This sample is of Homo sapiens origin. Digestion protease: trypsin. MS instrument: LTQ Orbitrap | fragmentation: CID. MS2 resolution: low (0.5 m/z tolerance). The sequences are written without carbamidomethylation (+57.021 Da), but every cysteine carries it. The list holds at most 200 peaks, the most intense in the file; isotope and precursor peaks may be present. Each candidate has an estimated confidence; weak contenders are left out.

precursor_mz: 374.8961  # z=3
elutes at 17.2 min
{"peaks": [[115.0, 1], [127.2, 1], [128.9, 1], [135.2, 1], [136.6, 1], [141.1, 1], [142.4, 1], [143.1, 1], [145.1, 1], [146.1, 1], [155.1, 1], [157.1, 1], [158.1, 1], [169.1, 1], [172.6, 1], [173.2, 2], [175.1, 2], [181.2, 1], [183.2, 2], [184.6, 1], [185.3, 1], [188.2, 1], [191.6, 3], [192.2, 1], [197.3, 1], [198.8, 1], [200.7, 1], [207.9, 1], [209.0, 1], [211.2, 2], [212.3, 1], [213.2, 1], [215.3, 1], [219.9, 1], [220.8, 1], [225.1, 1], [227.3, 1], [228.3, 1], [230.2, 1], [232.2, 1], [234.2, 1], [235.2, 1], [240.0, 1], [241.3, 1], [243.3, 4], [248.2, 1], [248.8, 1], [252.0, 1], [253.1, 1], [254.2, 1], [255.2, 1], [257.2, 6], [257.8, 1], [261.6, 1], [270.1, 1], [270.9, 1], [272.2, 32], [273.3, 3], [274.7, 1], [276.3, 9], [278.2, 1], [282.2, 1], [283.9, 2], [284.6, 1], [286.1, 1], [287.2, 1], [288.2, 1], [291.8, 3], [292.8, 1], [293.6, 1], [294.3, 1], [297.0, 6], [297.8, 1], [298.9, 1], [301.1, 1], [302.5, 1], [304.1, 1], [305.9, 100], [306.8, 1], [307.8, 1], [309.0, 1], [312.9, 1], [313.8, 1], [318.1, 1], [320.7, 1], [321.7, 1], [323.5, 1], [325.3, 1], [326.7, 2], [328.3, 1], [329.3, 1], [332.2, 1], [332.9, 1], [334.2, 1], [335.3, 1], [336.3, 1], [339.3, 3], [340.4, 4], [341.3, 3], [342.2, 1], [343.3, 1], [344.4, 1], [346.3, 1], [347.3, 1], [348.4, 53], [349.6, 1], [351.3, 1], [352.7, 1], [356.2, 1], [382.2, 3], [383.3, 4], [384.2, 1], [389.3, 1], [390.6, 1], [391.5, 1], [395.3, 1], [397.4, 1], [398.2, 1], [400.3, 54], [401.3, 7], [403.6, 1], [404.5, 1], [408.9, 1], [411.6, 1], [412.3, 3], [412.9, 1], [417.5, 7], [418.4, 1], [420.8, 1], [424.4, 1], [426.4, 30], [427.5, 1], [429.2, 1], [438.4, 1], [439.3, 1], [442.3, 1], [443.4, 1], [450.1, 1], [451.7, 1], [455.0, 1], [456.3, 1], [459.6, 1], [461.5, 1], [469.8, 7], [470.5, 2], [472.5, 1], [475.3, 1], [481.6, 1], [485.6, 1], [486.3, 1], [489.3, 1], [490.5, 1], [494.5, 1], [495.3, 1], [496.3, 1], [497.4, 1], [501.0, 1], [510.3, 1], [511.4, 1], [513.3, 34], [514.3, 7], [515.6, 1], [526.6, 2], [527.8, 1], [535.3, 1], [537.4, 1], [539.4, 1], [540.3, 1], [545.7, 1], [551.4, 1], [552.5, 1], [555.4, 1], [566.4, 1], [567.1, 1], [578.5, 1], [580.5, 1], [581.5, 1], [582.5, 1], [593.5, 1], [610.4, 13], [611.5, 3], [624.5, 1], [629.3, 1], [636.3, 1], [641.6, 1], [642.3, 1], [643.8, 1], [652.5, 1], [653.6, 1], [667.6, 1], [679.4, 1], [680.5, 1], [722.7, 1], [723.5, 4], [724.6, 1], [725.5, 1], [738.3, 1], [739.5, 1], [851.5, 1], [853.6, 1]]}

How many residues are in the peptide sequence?
10 amino acid residues.

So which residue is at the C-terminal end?
R = arginine.

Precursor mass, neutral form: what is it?
Subtract 1.00728 from the m/z and multiply the result by 3: 1121.666 Da.

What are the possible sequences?
#1 ALRTAPIQPR: 0.99

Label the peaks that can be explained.
272.2 → y2 +PR
400.3 → y3 +Q
469.8 → y8++
723.5 → b7
426.4 → b8++ +Q
382.2 → y3-H2O
305.9 → y5++ or b6++
513.3 → y4 or b5
610.4 → y5 or b6
401.3 → y3 M+1
724.6 → b7 M+1

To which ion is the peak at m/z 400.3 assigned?
What appears at m/z 400.3 is y3, namely the last 3 residues (QPR), charge 1+.

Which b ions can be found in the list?
b7 and b8.

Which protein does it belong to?
Advanced glycosylation end product-specific receptor (AGER, Q15109), residues 219 to 228.